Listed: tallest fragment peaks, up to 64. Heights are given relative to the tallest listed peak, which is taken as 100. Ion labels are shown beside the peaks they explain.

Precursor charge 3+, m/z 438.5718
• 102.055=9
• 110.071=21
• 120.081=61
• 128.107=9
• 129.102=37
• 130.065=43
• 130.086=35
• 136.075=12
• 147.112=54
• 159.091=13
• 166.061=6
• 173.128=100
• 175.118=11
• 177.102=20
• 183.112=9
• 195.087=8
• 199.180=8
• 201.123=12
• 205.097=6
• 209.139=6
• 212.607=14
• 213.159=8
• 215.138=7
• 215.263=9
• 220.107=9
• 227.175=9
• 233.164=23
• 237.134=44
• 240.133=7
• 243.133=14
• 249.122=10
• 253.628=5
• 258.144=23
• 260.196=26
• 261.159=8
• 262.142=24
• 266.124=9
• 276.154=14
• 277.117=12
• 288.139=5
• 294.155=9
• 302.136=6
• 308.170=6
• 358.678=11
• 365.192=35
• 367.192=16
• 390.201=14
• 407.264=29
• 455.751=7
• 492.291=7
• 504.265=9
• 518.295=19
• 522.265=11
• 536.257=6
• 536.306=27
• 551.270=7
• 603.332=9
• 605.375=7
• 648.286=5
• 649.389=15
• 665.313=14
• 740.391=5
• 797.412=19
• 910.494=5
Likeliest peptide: unassigned

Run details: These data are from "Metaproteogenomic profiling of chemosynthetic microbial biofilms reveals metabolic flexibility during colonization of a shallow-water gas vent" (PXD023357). Recorded for this sample: organism: microbial mat metagenome (Epsilon- and Gammaproteobacteria); material: filamentous microbial biofilm; setting: shallow-water marine gas vent, about 3 m depth; extract: total protein, Laemmli buffer and urea, in-gel trypsin digest; method: label-free nanoLC-MS/MS, C18, Q Exactive HF, data-dependent acquisition. Digestion: trypsin.